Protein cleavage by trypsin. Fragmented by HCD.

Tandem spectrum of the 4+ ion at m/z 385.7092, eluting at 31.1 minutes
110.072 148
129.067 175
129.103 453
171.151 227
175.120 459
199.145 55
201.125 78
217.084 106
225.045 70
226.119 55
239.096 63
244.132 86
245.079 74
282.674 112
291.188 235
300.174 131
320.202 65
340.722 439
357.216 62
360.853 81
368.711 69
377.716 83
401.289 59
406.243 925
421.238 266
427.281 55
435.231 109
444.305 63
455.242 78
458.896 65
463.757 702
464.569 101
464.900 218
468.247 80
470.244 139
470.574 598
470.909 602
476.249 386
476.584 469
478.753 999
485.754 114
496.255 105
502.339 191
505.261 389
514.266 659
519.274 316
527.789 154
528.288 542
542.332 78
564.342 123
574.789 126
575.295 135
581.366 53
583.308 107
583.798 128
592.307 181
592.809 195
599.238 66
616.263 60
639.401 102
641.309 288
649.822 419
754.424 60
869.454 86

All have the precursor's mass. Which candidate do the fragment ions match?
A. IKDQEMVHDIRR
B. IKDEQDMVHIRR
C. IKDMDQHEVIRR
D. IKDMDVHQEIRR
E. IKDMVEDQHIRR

The answer is B. The b and y ion matches total 7 for A, 12 for B, 6 for C, 6 for D and 8 for E.

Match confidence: 99%
Ion assignments:
- y1, 175.120
- y3, 444.305
- y4, 581.366
- y4^2+, 291.188
- y5^2+, 340.722
- y6^2+, 406.243
- y7^2+, 463.757
- y8^2+, 527.789
- y9^2+, 592.307
- y10^2+, 649.822
- y11^3+, 476.249
- b3, 357.216
- y3-NH3, 427.281
- y4-NH3, 564.342
- y4-NH3^2+, 282.674
- y7-NH3^2+, 455.242
- y8-NH3^2+, 519.274
- y9-H2O^2+, 583.308
- y9-NH3^2+, 583.798
- y10-NH3^2+, 641.309
- b4-H2O, 468.247
- imm. H, 110.072
- y11^3+ 13C, 476.584
- y9^2+ 13C, 592.809